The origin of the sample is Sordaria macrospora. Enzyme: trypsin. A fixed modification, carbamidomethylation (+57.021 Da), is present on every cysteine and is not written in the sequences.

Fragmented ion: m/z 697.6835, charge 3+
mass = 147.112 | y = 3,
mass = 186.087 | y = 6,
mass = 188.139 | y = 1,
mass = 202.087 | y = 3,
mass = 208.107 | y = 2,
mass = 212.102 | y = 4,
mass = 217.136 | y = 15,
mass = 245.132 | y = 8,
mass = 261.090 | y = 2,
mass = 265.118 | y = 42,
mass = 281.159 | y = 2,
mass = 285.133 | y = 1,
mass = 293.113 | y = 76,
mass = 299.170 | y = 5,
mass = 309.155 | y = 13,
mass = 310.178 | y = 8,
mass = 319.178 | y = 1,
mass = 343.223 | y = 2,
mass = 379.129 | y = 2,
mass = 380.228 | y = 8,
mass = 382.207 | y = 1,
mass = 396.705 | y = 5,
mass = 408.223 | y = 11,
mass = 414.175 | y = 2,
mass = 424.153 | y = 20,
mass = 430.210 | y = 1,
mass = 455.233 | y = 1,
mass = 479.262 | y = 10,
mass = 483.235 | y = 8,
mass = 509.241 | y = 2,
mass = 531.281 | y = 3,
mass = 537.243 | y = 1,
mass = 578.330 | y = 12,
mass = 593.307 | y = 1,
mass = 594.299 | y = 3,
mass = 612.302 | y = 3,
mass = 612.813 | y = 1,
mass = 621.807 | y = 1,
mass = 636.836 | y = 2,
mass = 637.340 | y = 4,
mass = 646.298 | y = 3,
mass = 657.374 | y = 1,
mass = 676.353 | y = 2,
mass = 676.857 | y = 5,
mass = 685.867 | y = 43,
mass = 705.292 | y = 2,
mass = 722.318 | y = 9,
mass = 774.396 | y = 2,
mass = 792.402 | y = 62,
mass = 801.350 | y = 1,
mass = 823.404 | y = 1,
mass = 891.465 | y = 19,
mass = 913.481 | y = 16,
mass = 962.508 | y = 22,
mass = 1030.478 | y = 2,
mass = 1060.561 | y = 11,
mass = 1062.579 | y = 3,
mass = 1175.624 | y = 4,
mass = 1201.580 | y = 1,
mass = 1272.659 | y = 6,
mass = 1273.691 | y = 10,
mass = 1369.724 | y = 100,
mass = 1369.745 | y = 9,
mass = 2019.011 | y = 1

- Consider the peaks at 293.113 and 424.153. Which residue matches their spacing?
  Difference 131.040, in line with methionine (M) (residue mass 131.040).

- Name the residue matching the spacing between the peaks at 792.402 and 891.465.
  A residue mass of 99.068, that of valine (V), matches the observed gap of 99.063.

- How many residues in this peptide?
  Number of residues: 18.

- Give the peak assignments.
  y1	147.112
y2	310.178
y4	594.299
y6	792.402
y6++	396.705
y7	891.465
y8	962.508
y10	1175.624
y11	1272.659
y11++	636.836
y12	1369.724
b2	293.113
b3	424.153
b4	537.243
b6	722.318
b9	1030.478
y6-H2O	774.396
y12-H2O++	676.353
y12-NH3++	676.857
b6-NH3	705.292
b7-H2O	801.350
a2	265.118
a4	509.241
int. GQ	186.087
int. PN	212.102
int. MI-CO	217.136
int. MI	245.132
int. EM	261.090
int. HF	285.133
int. IGQ	299.170
int. PPN	309.155
int. PNVA	382.207
int. PPNV	408.223
int. MIGQ	430.210
int. PPNVA	479.262
int. PTHF	483.235
int. PPNVAV	578.330
int. PTHFY	646.298

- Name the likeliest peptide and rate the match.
  YEMIGQPPNVAVPTHFYK
Confidence: very high, 99%

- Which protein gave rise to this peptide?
  Endonuclease (SMACR_00121, A0A8S8ZVN5), residues 238 to 255.

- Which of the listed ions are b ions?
  b2, b3, b4, b6 and b9.